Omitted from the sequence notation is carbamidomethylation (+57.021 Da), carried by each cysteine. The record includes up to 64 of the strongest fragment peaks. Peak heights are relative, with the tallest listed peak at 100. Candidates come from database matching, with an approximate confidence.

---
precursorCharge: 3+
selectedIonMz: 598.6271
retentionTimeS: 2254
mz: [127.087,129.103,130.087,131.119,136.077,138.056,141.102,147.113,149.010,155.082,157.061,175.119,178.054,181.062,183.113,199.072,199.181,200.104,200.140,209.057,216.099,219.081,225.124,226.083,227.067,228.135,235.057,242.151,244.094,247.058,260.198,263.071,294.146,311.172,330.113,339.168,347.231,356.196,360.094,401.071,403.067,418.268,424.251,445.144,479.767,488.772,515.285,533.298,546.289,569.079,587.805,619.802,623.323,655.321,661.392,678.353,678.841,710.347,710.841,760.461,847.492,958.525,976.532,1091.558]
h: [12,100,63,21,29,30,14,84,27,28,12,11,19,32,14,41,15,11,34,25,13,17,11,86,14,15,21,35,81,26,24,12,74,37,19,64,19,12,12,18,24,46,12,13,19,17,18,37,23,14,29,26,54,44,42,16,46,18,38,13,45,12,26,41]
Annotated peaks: 129.103 y1-H2O; 226.083 b2-H2O; 147.113 y1; 244.094 b2; 339.168 b3-H2O; 130.087 y1-NH3; 623.323 y12-CH4SO^2; 418.268 y4; 847.492 y8; 655.321 y12^2; 661.392 y6; 1091.558 y10; 710.841 y13-NH3^2; 533.298 y5; 242.151 internal-LQ; 200.140 internal-NL-CO; 587.805 y11-CH4SO^2; 619.802 y11^2; 976.532 y9; 260.198 y2; 546.289 y10^2; 347.231 y3; 479.767 y9-H2O^2; 515.285 y5-H2O; 710.347 y13-H2O^2; 219.081 internal-AM[+15.9949]; 488.772 y9^2; 228.135 internal-NL; 227.067 b2-NH3; 216.099 a2; 760.461 y7; 356.196 internal-NLQ; 263.071 internal-M[+15.9949]D; 958.525 y9-H2O; 424.251 y8^2; 200.104 internal-QA
Peptide call: ENLQAM[+15.9949]DESVKDASLK (99%)
Chemical formula: C73H124N20O30S; Calculated mass: 1792.8513 Da; Mass error: +4.6 ppm; Intensity explained: 65%; Cleavages seen: 13 of 15; Measured neutral mass: 1792.859 Da

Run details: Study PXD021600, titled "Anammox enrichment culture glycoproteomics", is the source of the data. Organisms in this study: Candidatus Kuenenia stuttgartensis and Candidatus Brocadia sapporoensis. The study characterises the surface-layer protein glycosylation of anammox bacteria, mainly Ca. Kuenenia stuttgartiensis, using a new untargeted glycoproteomics approach that bins glycan masses from high-resolution shotgun proteomics data. Enrichment culture biomass and a gel-isolated putative surface-layer protein of Ca. Brocadia sapporoensis were analysed. Recorded for this sample: material: enrichment culture biomass. The proteins underwent trypsin digestion. Fragmentation was carried out by HCD, with Q Exactive as the instrument.